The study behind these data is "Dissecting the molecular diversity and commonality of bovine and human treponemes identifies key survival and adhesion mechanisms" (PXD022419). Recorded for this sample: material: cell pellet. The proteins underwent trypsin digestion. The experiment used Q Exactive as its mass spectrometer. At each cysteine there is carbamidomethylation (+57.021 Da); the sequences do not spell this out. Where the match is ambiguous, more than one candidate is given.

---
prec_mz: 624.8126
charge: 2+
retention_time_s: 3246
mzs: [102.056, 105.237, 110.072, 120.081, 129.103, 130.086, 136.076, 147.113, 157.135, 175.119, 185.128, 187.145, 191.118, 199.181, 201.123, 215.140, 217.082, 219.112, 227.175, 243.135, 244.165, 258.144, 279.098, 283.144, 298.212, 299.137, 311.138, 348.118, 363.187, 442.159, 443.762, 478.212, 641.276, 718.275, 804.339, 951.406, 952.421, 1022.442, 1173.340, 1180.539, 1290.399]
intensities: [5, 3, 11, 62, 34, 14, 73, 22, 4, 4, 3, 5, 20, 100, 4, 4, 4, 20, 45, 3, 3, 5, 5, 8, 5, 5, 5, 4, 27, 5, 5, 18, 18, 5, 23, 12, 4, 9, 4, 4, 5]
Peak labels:
* 147.113 = y1 +K
* 363.187 = y3 +SE
* 478.212 = y4 +D
* 641.276 = y5 +Y
* 804.339 = y6 +Y
* 951.406 = y7 +F
* 1022.442 = y8 +A
* 227.175 = b2 +LL
* 298.212 = b3 +A
* 129.103 = y1-H2O
* 130.086 = y1-NH3
* 258.144 = y2-H2O
* 199.181 = a2
* 157.135 = LA-CO internal
* 185.128 = LA internal
* 191.118 = AF-CO internal
* 217.082 = SE internal
* 219.112 = AF internal
* 279.098 = YD internal
* 283.144 = FY-CO internal
* 311.138 = FY internal
* 442.159 = YYD internal
* 102.056 = E immonium
* 120.081 = F immonium
* 136.076 = Y immonium
Candidate: LLAFYYDSEK (99%)
Calculated monoisotopic mass: 1247.6074 Da; Bond coverage: 7 of 9; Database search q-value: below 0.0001; Observed mass: 1247.611 Da; Order taken from the database: S8-E9